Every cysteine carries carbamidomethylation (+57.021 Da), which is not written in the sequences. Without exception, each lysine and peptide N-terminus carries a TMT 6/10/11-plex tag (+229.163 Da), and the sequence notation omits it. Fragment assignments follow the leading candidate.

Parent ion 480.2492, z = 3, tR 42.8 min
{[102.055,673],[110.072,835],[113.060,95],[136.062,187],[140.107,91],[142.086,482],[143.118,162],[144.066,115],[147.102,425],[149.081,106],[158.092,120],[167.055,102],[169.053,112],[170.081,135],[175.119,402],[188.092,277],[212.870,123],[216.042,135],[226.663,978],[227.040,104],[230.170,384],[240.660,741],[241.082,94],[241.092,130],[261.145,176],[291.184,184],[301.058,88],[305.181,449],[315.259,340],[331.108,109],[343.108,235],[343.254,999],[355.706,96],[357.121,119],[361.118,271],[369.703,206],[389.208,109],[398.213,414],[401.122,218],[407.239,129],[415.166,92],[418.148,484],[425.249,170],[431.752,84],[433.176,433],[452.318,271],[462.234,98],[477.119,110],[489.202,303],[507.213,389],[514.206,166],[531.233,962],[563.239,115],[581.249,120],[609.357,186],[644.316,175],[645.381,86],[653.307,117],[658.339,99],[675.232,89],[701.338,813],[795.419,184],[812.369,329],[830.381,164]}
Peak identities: {"y1": 175.119, "y2": 418.148, "y3": 531.233, "y4": 644.316, "y5": 701.338, "y6": 830.381, "b1": 343.254, "b2²⁺": 240.660, "b3": 609.357, "b3²⁺": 305.181, "b4²⁺": 369.703, "b5": 795.419, "b5²⁺": 398.213, "y1-NH3": 158.092, "y2-NH3": 401.122, "y3-NH3": 514.206, "y6-H2O": 812.369, "b5-H2O²⁺": 389.208, "a1": 315.259, "a2": 452.318, "int IY(+79.97)": 357.121, "imm. E": 102.055, "imm. H": 110.072, "imm. Y(ph)": 216.042, "cleaved tag": 230.170}
ID: LHEEGIIY(+79.97)R
Est. probability: 99%
Calculated monoisotopic mass: 1437.7220 Da
Mass error: +2.6 ppm
Intensity explained: 57%
Bond coverage: 8 of 8
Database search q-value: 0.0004
Source protein: Valine--tRNA ligase (VARS1, P26640)
Position in protein: 462-470
Observed mass: 1437.726 Da
Stretches of unproven order: none

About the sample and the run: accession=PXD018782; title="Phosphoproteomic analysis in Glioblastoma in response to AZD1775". Species: Homo sapiens. Sample details: strain: patient-derived xenograft line GBM22; material: glioblastoma xenograft tumour tissue; health: glioblastoma; method: TMT10plex labelling. Digestion: trypsin. These are HCD spectra.